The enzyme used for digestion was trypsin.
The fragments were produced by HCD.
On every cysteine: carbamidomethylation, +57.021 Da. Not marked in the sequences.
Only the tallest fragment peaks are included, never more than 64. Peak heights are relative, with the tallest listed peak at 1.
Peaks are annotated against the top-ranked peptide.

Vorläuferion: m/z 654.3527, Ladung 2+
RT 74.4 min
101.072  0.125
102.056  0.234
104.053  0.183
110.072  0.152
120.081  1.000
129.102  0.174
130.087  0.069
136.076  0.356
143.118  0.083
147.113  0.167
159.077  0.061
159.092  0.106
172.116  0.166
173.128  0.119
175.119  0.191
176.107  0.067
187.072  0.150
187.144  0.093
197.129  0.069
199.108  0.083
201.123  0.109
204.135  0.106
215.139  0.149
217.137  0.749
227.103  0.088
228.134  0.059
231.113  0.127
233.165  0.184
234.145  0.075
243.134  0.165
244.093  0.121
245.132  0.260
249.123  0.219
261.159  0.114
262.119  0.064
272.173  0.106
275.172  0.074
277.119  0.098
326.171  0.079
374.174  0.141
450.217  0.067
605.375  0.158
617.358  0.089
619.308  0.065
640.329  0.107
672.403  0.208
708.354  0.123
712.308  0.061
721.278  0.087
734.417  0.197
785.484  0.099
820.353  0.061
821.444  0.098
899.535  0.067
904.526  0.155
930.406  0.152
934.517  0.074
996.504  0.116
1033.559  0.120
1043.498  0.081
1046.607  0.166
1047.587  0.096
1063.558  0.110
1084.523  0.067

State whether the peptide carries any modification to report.
No, nothing to report.

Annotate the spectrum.
y1 = 147.113, y2 = 204.135, y6 = 708.354, y7 = 821.444, y8 = 934.517, y9 = 1063.558, b2 = 245.132, b3 = 374.174, y1-H2O = 129.102, y1-NH3 = 130.087, a2 = 217.137, imm(E) = 102.056, imm(M) = 104.053, imm(F) = 120.081

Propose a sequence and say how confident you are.
MIEIIEEFVGK - secure, 99%

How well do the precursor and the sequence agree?
m/z calculated: 654.3494. Resulting error: +5.0 ppm.

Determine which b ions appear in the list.
b2 and b3.